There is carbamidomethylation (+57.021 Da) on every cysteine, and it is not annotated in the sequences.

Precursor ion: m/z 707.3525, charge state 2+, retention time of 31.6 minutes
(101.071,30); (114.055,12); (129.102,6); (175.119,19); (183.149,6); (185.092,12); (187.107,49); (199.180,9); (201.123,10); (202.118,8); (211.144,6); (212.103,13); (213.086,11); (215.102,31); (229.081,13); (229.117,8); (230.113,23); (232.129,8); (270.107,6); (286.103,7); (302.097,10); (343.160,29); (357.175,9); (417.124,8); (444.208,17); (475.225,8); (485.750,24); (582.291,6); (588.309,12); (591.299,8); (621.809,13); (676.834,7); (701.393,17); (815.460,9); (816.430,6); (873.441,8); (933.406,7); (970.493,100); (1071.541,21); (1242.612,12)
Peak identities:
175.119: y1
475.225: y4
588.309: y5
701.393: y6
873.441: y8
970.493: y9
485.750: y9++
1071.541: y10
215.102: b2
343.160: b3
444.208: b4
591.299: y11-H2O++
187.107: a2
201.123: internal DI-CO
202.118: internal QT-CO
212.103: internal QT-H2O
229.117: internal DI
230.113: internal QT
270.107: internal PGD
101.071: imm(Q)
Matches:
1. DVQTPGDILNADR (almost certain, 99%)
Chemical formula: C58H96N18O23
Calculated monoisotopic mass: 1412.6896 Da
Backbone bonds with an ion: 8 of 12
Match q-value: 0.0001
Observed mass: 1412.690 Da
Order taken from the database: D1-V2, G6-D7, N10-D12

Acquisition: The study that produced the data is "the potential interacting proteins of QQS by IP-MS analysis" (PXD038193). Source species: Arabidopsis thaliana. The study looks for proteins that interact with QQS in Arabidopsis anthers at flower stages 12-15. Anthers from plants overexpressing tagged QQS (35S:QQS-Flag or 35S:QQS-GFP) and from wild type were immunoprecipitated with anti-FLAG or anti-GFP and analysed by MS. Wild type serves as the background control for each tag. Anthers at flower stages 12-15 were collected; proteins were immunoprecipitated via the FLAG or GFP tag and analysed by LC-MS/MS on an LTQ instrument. The protease here was trypsin. Instrument = LTQ; fragmentation = HCD.